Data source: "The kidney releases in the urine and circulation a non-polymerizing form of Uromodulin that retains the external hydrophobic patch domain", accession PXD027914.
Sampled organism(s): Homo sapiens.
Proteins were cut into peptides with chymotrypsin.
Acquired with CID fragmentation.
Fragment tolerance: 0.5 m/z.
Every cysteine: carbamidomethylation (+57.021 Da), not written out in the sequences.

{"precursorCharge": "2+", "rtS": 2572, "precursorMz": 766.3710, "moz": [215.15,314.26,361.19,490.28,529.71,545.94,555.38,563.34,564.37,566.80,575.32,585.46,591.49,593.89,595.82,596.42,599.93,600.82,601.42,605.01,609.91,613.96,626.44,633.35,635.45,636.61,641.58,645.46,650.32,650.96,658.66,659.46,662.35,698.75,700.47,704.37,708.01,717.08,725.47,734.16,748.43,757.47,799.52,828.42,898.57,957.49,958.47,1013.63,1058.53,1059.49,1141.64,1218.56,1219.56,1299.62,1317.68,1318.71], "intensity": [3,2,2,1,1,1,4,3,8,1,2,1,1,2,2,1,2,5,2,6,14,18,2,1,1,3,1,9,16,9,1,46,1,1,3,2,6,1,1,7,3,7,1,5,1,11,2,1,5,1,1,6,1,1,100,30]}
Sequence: VGQGGARMAETCVPV (firm)
Mods: only the fixed ones
Elemental formula: C62H106N20O21S2
Theoretical neutral mass: 1530.7283 Da
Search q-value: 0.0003
Neutral mass: 1530.727 Da
Termini: one end was not made by the enzyme
Order not fixed by the main ion series: V1-G4, G5-A9, P14-V15
Peak assignments:
y2: 215.15
y5: 575.32
y11^2: 595.82
b12^2: 609.91
b13-H2O^2: 650.32
b13^2: 659.46
y6: 704.37
b9: 828.42
b10: 957.49
b10 isotope: 958.47
b11: 1058.53
b11 isotope: 1059.49
b12: 1218.56
b12 isotope: 1219.56
b13: 1317.68
b13 isotope: 1318.71